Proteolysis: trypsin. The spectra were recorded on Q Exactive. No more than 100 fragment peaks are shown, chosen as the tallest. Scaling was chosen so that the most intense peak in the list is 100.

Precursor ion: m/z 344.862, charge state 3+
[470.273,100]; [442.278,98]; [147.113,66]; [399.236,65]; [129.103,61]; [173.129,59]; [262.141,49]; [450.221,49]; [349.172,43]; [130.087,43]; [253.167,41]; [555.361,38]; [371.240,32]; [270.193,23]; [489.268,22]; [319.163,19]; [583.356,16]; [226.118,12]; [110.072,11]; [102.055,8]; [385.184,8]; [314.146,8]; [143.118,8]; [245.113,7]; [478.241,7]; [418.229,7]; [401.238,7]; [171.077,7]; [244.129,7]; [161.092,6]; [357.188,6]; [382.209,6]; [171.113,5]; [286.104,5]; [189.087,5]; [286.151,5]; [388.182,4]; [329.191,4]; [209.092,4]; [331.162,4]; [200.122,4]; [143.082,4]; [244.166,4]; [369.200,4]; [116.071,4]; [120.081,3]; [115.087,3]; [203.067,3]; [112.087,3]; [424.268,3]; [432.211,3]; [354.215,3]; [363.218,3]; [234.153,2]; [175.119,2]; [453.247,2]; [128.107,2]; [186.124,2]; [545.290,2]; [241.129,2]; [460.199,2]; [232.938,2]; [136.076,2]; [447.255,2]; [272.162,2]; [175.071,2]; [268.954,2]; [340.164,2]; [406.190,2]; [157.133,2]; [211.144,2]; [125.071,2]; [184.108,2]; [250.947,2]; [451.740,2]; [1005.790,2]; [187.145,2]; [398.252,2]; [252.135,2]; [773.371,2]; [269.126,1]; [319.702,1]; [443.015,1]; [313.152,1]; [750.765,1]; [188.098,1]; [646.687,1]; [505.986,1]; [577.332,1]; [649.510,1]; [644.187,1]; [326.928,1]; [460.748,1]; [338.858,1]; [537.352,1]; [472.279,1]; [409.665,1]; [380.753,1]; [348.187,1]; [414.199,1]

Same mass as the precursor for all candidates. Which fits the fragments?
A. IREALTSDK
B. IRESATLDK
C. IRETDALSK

Selected: A, IREALTSDK.

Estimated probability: 0.99
Annotation: 102.055 Imm-E | 112.087 Imm-R-NH3 | 129.103 y1-H2O | 130.087 y1-NH3 | 147.113 y1 | 161.092 internal-TS-CO | 171.077 internal-TS-H2O | 175.071 internal-SD-CO | 189.087 internal-TS | 200.122 b3 2+ | 203.067 internal-SD | 244.129 y2-H2O | 245.113 y2-NH3 | 253.167 b2-NH3 | 262.141 y2 | 270.193 b2 | 286.151 internal-RE | 331.162 y3-H2O | 338.858 precursor-H2O 3+ | 349.172 y3 | 357.188 internal-REA | 371.240 a3 | 382.209 b3-NH3 | 399.236 b3 | 432.211 y4-H2O | 442.278 a4 | 450.221 y4 | 453.247 b4-NH3 | 470.273 b4 | 545.290 y5-H2O | 555.361 a5 | 583.356 b5
Likely also present: SLAVGDK (2+), giving 272.162 b3 | 319.163 y3 | 418.229 y4 | 489.268 y5